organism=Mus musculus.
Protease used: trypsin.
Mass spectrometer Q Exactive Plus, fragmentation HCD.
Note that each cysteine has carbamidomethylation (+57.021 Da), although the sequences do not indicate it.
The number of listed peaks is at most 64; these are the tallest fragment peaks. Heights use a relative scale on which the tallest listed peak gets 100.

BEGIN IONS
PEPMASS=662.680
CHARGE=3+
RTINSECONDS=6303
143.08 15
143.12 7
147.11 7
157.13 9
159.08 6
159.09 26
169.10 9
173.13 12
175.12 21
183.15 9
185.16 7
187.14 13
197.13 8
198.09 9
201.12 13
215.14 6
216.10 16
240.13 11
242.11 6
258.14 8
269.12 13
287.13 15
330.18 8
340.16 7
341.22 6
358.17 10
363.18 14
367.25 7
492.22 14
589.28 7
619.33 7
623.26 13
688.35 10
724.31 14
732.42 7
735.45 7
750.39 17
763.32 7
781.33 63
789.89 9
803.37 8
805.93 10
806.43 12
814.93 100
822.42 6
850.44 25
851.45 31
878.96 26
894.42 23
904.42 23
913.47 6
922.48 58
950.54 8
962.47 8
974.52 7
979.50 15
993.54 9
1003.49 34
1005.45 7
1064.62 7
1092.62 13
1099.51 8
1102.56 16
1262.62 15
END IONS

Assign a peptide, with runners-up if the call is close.
* AASGAPLRPATVLGTMEMGR | 0.99

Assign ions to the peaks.
143.08 b2; 159.08 int AS; 169.10 int AP; 173.13 int TV-28; 175.12 y1; 198.09 int ASG-18; 201.12 int TV; 216.10 int ASG; 269.12 b4-18; 287.13 b4; 330.18 a5; 340.16 b5-18; 358.17 b5; 363.18 y3; 367.25 int PLR; 492.22 y4; 623.26 y5; 724.31 y6; 763.32 y7-18; 781.33 y7; 805.93 y15-18(2+); 806.43 y15-18(2+) iso1; 814.93 y15(2+); 850.44 y16(2+); 878.96 y17(2+); 894.42 y8; 913.47 y18-18(2+); 922.48 y18(2+); 993.54 b11; 1064.62 a12; 1092.62 b12; 1262.62 y12

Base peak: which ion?
m/z 814.93 = y15(2+); the last 15 residues (PLRPATVLGTMEMGR), charge 2+.

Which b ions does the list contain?
b2, b4, b5, b11 and b12.

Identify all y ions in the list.
y1, y3, y4, y5, y6, y7, y8, y12, y15, y16, y17 and y18.